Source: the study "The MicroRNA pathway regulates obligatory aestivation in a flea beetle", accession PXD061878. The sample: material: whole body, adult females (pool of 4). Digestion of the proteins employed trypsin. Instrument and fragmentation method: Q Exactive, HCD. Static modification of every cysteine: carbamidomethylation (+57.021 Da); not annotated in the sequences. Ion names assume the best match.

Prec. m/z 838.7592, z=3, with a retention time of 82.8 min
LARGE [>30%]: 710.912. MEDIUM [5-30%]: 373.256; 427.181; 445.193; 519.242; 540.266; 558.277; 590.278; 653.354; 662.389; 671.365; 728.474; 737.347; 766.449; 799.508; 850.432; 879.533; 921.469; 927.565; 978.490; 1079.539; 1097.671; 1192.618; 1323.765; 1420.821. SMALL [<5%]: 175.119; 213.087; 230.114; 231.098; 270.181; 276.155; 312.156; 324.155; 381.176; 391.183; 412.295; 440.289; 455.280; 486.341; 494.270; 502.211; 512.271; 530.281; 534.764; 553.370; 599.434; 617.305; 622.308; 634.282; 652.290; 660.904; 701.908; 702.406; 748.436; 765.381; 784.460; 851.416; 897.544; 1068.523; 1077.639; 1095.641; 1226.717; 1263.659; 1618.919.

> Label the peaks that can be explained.
| m/z | ion |
|---|---|
| 276.155 | y(2) |
| 391.183 | y(3) |
| 519.242 | y(4) |
| 590.278 | y(5) |
| 737.347 | y(6) |
| 850.432 | y(7) |
| 921.469 | y(8) |
| 978.490 | y(9) |
| 1079.539 | y(10) |
| 1192.618 | y(11) |
| 1263.659 | y(12) |
| 231.098 | b(2) |
| 445.193 | b(4) |
| 558.277 | b(5) |
| 671.365 | b(6) |
| 502.211 | y(4)-NH3 |
| 213.087 | b(2)-H2O |
| 312.156 | b(3)-H2O |
| 427.181 | b(4)-H2O |
| 653.354 | b(6)-H2O |
| 530.281 | a(5) |
| 230.114 | int TGA |

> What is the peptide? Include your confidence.
1) ETVDLIGTSTSFALTGAIFAQDEK (0.99)
Probable second peptide in the scan: IGVLGLGSSIPTPPEGIQAELIVVR/3 at m/z 839.16, with y(1) 175.119, b(3) 270.181, y(3) 373.256, b(5) 440.289, y(4) 486.341, b(6) 553.370, b(9) 784.460, y(7) 799.508, b(10) 897.544, y(8) 927.565, b(12) 1095.641, y(10) 1097.671, y(11) 1226.717, y(12) 1323.765, y(13) 1420.821, y(15) 1618.919